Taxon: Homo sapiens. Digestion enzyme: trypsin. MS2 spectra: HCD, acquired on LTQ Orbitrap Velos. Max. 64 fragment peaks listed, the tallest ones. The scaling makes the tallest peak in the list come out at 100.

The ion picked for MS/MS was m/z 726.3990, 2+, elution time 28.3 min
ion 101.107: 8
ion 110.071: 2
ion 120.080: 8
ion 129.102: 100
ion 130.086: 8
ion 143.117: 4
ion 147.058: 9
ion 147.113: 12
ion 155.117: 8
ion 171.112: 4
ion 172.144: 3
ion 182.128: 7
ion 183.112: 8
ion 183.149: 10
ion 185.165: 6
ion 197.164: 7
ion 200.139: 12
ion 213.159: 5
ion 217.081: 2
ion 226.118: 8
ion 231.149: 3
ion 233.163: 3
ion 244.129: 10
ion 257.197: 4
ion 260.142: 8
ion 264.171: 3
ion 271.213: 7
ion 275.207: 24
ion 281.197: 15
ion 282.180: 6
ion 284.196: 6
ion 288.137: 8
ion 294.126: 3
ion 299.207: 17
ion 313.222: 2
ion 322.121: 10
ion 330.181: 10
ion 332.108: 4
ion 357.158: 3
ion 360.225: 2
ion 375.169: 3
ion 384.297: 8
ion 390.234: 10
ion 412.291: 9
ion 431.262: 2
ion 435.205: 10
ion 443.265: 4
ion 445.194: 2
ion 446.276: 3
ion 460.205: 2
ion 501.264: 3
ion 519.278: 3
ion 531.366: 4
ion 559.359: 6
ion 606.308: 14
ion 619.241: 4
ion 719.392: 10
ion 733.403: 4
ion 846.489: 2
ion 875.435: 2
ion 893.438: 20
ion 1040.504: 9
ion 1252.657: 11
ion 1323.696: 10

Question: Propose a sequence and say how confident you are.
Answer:
1) KAVLFC[Propionamide]LSEDKK: high

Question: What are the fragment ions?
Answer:
147.11  y1
275.21  y2
390.23  y3
519.28  y4
606.31  y5
719.39  y6
893.44  y7
1040.50  y8
1252.66  y10
1323.70  y11
200.14  b2
299.21  b3
412.29  b4
559.36  b5
733.40  b6
846.49  b7
129.10  y1-H2O
130.09  y1-NH3
257.20  y2-H2O
501.26  y4-H2O
875.44  y7-H2O
182.13  b2-H2O
183.11  b2-NH3
281.20  b3-H2O
282.18  b3-NH3
101.11  a1
172.14  a2
271.21  a3
384.30  a4
531.37  a5
143.12  int. AV-CO
171.11  int. AV
185.17  int. VL-CO
213.16  int. VL
217.08  int. SE
244.13  int. DK
260.14  int. C[Propionamide]L-CO
284.20  int. AVL
288.14  int. C[Propionamide]L
294.13  int. FC[Propionamide]-CO
322.12  int. FC[Propionamide]
332.11  int. SED
357.16  int. C[Propionamide]LS-H2O
360.23  int. VLF
375.17  int. C[Propionamide]LS
431.26  int. AVLF
435.21  int. LFC[Propionamide]
445.19  int. LSED
460.21  int. SEDK
120.08  imm F